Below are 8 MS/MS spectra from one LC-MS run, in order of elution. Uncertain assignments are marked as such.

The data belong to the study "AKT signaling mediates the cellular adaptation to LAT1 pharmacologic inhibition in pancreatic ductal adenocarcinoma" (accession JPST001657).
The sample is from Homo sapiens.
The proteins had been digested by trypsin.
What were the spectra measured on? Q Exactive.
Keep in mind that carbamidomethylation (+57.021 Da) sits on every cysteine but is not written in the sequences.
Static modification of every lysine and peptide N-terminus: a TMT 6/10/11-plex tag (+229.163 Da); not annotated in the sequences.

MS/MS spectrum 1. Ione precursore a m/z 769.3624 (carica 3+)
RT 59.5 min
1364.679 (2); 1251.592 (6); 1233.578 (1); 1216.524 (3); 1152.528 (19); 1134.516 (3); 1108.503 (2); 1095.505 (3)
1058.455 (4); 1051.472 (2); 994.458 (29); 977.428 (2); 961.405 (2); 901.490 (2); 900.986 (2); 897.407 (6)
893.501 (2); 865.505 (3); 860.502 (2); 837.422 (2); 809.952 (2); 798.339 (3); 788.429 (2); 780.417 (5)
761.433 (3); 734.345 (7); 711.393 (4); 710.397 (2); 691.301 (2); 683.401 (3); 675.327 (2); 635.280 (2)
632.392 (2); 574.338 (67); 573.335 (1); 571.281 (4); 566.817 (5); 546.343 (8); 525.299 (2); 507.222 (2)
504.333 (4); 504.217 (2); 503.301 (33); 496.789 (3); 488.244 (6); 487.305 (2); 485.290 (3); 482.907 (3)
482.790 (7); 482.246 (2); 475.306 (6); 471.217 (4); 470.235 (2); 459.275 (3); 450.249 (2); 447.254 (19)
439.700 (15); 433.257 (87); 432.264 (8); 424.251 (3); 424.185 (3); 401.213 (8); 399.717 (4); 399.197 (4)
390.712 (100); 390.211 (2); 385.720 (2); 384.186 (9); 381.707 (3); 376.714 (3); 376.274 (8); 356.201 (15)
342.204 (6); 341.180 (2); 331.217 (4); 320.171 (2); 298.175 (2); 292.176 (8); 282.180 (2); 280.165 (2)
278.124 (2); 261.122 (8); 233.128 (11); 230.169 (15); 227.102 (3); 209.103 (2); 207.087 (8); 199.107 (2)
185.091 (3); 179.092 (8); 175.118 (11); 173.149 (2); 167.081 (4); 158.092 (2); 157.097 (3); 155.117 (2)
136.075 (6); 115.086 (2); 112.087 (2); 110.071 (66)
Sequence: TTAAHS[Phospho]LVGTPYYM[Oxidation]SPER
P(correct): 0.99
Competing matches: n/a
Ions assigned: b6-H3PO4^2 (390.71), b4 (574.34), imm(H) (110.07), b3 (503.30), y8-CH4SO (994.46), b7-H3PO4^2 (447.25), y10-CH4SO (1152.53), whole tag (230.17), b5^2 (356.20), b6^2 (439.70), internal PY-CO (233.13), y1 (175.12), y3-NH3 (384.19), y3 (401.21), internal PY (261.12), a4 (546.34), b2 (432.26), y6-CH4SO (734.35), y4 (488.24), y7-CH4SO (897.41), imm(Y) (136.08), y11-CH4SO (1251.59), a3 (475.31), b6-H3PO4 (780.42), b1 (331.22), y8 (1058.46), y5-CH4SO (571.28), b5 (711.39), internal SP-H2O (167.08), y4-NH3 (471.22), internal SP (185.09), y6 (798.34), internal PE (227.10), b8-H3PO4^2 (496.79), internal PYY (424.19), a5 (683.40), y9-CH4SO (1095.51), y10 (1216.52), b3-H2O (485.29), internal VG (157.10), y5 (635.28), internal TP (199.11), b7-H3PO4 (893.50), imm(R-NH3) (112.09), y4-H2O (470.24), y7 (961.41), internal AH (209.10), y1-NH3 (158.09), b9-H3PO4^2 (525.30), y12-CH4SO (1364.68)

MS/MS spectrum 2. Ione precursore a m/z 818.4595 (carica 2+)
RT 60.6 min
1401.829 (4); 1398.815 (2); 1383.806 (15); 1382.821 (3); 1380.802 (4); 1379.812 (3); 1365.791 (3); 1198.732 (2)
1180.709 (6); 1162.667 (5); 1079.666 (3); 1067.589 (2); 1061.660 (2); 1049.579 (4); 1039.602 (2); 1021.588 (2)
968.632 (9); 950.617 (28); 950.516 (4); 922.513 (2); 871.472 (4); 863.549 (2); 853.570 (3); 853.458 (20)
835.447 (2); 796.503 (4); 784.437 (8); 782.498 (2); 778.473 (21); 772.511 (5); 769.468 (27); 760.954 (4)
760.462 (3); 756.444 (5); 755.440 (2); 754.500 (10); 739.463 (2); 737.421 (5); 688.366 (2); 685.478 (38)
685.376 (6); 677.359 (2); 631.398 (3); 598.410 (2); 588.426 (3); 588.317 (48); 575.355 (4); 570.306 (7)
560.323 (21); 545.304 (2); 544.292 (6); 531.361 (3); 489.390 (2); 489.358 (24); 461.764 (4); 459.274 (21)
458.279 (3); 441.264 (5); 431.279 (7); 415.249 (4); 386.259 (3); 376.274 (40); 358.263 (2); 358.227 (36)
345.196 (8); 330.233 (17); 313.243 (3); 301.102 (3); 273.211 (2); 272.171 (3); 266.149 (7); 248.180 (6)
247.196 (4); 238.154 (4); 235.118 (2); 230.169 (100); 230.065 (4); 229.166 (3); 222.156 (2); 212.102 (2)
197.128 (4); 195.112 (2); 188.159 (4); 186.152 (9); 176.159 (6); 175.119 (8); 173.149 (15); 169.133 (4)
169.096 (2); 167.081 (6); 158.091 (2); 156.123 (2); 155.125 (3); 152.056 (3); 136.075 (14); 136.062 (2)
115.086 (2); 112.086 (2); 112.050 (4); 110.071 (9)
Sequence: QTEPVS[Phospho]PVLK
P(correct): 0.99
Competing matches: n/a
Ions assigned: whole tag (230.17), b3 (588.32), y1 (376.27), y4 (685.48), b1 (358.23), y7-H3PO4 (950.62), parent-H3PO4^2 (769.47), y2 (489.36), a3 (560.32), b2 (459.27), b6-H3PO4 (853.46), a1 (330.23), y5-H3PO4 (754.50), b5 (784.44), b3-H2O (570.31), a2 (431.28), b4 (685.38), y9-H3PO4 (1180.71), a5 (756.44), b2-H2O (441.26), b9-H3PO4 (1162.67), internal PV-CO (169.13), b7-H3PO4 (950.52), internal PV (197.13), b8-H3PO4 (1049.58), y3 (588.43), y8-H3PO4 (1079.67), y6-H3PO4 (853.57), y1-H2O (358.26), y5-NH3 (835.45)

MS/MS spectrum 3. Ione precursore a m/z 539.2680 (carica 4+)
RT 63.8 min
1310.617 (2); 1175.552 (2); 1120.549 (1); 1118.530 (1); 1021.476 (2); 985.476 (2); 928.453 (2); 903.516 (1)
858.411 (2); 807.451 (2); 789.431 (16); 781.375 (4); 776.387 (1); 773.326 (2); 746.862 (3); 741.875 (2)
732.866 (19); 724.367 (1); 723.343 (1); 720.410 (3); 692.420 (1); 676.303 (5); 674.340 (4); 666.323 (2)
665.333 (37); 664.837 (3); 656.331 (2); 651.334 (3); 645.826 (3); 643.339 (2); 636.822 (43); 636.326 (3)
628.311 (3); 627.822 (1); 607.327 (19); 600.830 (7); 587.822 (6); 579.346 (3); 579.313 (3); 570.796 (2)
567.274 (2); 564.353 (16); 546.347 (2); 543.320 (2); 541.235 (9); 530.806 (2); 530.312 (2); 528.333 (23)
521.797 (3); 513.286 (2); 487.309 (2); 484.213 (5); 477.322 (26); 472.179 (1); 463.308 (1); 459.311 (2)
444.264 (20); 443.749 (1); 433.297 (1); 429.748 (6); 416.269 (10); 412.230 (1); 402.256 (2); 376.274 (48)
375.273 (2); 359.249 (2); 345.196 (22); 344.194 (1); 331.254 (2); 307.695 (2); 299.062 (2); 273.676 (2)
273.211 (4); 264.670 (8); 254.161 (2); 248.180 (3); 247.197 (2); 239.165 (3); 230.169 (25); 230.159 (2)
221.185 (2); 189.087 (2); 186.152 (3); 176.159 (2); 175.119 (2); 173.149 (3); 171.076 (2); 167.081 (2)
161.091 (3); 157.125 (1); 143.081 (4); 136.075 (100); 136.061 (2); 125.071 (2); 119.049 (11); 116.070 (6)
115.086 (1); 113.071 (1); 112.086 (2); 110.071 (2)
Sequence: DVYLS[Phospho]PRDDGYSTK
P(correct): 0.99
Competing matches: n/a
Ions assigned: imm(Y) (136.08), y1 (376.27), b9-H3PO4^2 (636.82), b10-H3PO4^2 (665.33), y2 (477.32), whole tag (230.17), b1 (345.20), b2 (444.26), b3 (607.33), y3 (564.35), b5-H3PO4 (789.43), a2 (416.27), internal PRDDG (541.24), internal PRDD (484.21), b4 (720.41), internal ST-CO (161.09), b8-H3PO4^2 (579.31), y2^2 (239.17), b7-H3PO4^2 (521.80), b11-H3PO4^2 (746.86), y2-H2O (459.31), imm(R-NH3) (112.09), internal ST-H2O (171.08), y3-H2O (546.35), y3-H2O^2 (273.68), internal ST (189.09), internal PR (254.16), y2-H2O^2 (230.16), y1-NH3 (359.25), a4 (692.42)

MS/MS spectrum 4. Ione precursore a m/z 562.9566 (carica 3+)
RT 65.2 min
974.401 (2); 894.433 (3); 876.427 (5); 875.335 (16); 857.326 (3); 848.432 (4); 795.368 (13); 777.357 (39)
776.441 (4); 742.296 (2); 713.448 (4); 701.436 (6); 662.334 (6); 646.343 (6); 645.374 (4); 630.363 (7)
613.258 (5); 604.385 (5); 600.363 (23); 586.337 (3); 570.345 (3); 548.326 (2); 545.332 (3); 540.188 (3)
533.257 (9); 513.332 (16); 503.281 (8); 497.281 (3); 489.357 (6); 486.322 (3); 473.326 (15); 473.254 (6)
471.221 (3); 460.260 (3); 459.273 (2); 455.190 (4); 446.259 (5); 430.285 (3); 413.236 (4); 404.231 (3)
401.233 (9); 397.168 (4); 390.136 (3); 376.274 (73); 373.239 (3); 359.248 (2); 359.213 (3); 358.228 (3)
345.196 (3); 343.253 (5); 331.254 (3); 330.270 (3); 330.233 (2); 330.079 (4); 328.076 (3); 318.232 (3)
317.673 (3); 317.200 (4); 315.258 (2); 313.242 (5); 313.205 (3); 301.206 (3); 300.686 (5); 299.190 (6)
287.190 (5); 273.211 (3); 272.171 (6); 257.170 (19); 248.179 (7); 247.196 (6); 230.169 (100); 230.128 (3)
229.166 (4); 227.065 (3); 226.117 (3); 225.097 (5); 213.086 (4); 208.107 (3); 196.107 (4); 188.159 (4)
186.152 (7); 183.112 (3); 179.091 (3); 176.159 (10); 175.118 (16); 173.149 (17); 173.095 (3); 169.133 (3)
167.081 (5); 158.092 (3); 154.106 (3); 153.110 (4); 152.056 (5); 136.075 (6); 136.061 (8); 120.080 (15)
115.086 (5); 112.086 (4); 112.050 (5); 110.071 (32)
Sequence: S[Phospho]FSEDVISHK
P(correct): 0.90
Competing matches: SFS[Phospho]EDVISHK 0.10
These differ only in where the modification sits.
Ions assigned for the first candidate: whole tag (230.17), y1 (376.27), b5-H3PO4 (777.36), imm(H) (110.07), y3 (600.36), y2^2 (257.17), y2 (513.33), b5 (875.34), imm(F) (120.08), b4-H3PO4 (662.33), b2-H3PO4 (446.26), b6-H3PO4 (876.43), y3^2 (300.69), b3-H2O (613.26), b1 (397.17), y4 (713.45), b5-H2O (857.33), b6 (974.40), y1-NH3 (359.25), b4-H2O (742.30)

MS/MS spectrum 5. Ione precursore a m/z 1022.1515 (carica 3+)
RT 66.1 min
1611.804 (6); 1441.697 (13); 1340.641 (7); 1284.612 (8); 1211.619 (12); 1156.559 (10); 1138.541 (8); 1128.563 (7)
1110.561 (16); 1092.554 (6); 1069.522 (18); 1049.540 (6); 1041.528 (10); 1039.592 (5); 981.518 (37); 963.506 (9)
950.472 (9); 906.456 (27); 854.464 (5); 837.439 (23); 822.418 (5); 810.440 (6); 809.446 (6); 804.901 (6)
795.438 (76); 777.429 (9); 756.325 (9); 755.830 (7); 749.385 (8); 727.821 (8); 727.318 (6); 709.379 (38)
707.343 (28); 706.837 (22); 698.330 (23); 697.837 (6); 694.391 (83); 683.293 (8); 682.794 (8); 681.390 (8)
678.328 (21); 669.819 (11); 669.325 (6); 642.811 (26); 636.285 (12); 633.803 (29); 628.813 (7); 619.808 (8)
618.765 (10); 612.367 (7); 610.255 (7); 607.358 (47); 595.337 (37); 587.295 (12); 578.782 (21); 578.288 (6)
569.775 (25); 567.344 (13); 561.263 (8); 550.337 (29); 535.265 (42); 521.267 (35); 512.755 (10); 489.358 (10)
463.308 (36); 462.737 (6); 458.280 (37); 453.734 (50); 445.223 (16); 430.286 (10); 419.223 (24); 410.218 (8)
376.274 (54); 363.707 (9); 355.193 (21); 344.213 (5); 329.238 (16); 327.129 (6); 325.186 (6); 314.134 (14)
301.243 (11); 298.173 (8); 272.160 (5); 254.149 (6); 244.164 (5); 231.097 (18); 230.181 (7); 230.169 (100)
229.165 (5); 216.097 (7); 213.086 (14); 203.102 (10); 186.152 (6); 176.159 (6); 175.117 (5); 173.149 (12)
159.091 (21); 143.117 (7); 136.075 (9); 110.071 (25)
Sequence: VEHNQS[Phospho]YSQAGITETEWTSGSSK
P(correct): 0.98
Competing matches: n/a
Ions assigned: whole tag (230.17), y5 (694.39), y6 (795.44), y1 (376.27), b6-H3PO4^2 (453.73), y4 (607.36), b7-H3PO4^2 (535.27), b4 (709.38), b3 (595.34), b2 (458.28), y7 (981.52), y2 (463.31), y3 (550.34), b11-H3PO4^2 13C (707.34), b6-H3PO4 (906.46), b9-H3PO4^2 (642.81), imm(H) (110.07), b5^2 (419.22), b5 (837.44), b11-H3PO4^2 (706.84), b4^2 (355.19), b8-H3PO4^2 (578.78), imm(W) (159.09), b10-H3PO4^2 (678.33), internal TE (231.10), b7-H3PO4 (1069.52), b1 (329.24), y8 (1110.56), internal TE-H2O (213.09), a3 (567.34), y11 (1441.70), a1 (301.24), internal TE-CO (203.10), b8-H3PO4 (1156.56), a2 (430.29), b8-H2O^2 (618.77), y7-H2O (963.51), imm(Y) (136.08), b11^2 13C (756.33), y6-H2O (777.43), b9-H2O^2 13C (683.29), b5-H2O^2 (410.22), b9-H2O^2 (682.79), a4 (681.39), b3^2 (298.17), b9-H3PO4 (1284.61), b10^2 13C (727.82), internal SQ (216.10), y10 (1340.64), b11^2 (755.83), a5 (809.45), internal GIT-H2O (254.15), y8-H2O (1092.55), y13 (1611.80), b10^2 (727.32), internal GIT (272.16)

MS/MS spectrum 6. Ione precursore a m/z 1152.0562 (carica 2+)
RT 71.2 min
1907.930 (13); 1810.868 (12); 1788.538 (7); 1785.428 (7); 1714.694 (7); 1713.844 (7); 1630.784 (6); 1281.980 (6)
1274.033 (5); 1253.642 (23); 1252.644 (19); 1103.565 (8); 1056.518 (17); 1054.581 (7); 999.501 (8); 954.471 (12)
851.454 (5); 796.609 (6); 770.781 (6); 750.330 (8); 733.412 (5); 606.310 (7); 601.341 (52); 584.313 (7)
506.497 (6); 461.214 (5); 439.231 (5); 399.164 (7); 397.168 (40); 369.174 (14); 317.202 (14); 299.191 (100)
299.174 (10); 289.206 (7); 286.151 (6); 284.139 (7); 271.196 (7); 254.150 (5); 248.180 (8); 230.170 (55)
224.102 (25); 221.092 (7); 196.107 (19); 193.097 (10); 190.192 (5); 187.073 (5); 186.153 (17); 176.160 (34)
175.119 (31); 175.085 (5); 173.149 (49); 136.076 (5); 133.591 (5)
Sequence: S[Phospho]PPGSGASTPVGPWDQAVQR
P(correct): 0.80
Competing matches: SPPGS[Phospho]GASTPVGPWDQAVQR 0.05; something else 0.15
These differ only in where the modification sits.
Ions assigned for the first candidate: whole tag (230.17), y5 (601.34), b1 (397.17), y1 (175.12), y11 13C (1253.64), y11 (1252.64), y9 (1056.52), a1 (369.17), y8 (999.50), internal PWD (399.16), y5-NH3 (584.31), y2-NH3 (286.15), internal PVG (254.15)

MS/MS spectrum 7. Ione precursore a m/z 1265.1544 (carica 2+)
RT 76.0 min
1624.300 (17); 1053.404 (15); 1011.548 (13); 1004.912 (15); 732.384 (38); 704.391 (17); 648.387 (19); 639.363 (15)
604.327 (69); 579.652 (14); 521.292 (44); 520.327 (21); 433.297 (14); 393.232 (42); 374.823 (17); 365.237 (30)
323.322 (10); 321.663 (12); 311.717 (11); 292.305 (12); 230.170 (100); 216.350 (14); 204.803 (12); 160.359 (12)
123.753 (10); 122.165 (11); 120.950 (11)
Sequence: YQT[Phospho]QPVTLGEVEQVQSGK
P(correct): 0.85
Competing matches: something else 0.15
Ions assigned: whole tag (230.17), b3-H3PO4 (604.33), b2 (521.29), b1 (393.23), b4-H3PO4 (732.38), a1 (365.24), y3 (520.33), y4 (648.39), y2 (433.30)

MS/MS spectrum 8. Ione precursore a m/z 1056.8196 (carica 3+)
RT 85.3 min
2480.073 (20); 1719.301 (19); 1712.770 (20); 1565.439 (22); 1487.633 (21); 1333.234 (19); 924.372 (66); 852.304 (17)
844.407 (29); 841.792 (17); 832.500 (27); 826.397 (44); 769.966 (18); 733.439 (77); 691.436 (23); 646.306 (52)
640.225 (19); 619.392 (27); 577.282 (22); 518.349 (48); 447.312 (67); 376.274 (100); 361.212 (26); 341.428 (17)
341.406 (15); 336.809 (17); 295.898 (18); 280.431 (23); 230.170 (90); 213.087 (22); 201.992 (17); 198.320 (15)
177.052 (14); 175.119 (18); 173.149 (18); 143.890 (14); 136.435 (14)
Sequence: MSES[Phospho]PTPCSGSSFEETEALVNTAAK
P(correct): 0.85
Competing matches: something else 0.15
Ions assigned: y1 (376.27), whole tag (230.17), y5 (733.44), y2 (447.31), b6-H2O (924.37), b4-H3PO4 (646.31), y3 (518.35), b6-H3PO4 (844.41), y6 (832.50), y4 (619.39), b1 (361.21), b3 (577.28)